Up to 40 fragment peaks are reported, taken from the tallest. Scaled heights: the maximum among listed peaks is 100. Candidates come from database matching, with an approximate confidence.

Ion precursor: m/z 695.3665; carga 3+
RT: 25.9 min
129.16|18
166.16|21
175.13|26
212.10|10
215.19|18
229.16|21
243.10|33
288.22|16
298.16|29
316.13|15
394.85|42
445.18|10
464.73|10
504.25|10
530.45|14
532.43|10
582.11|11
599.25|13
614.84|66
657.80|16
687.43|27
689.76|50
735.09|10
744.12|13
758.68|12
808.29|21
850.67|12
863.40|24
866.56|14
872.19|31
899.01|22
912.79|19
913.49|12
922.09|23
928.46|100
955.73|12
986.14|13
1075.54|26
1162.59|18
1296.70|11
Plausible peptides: {"LEVQQLQADRDSLQERR": "confident"}
Monoisotopic mass: 2083.0770 Da | Share of listed intensity explained: 49% | From protein: Nestin (Nes, Q6P5H2) | Residues: 224-240 | Species: Mus musculus | Residues the ladder does not order: Q7-D9, R10-D11, S12-E15
Labelled peaks:
y1: 175.13
y2^2: 166.16
y6^2: 394.85
y8^2: 530.45
y11^2: 687.43
y12^2: 744.12
y13^2: 808.29
y14^2: 872.19
y15^3: 614.84
y16^2: 986.14
y16^3: 657.80
b2: 243.10
b11: 1296.70
b16^2: 955.73
y12-H2O^2: 735.09
b9-H2O^2: 504.25
a2: 215.19
parent-H2O^3: 689.76

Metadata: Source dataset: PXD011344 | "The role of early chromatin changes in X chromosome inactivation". The sample under study is from Mus musculus. Digestion protease: trypsin. Setup: Orbitrap Fusion, HCD. MS2 resolution: low (0.5 m/z tolerance).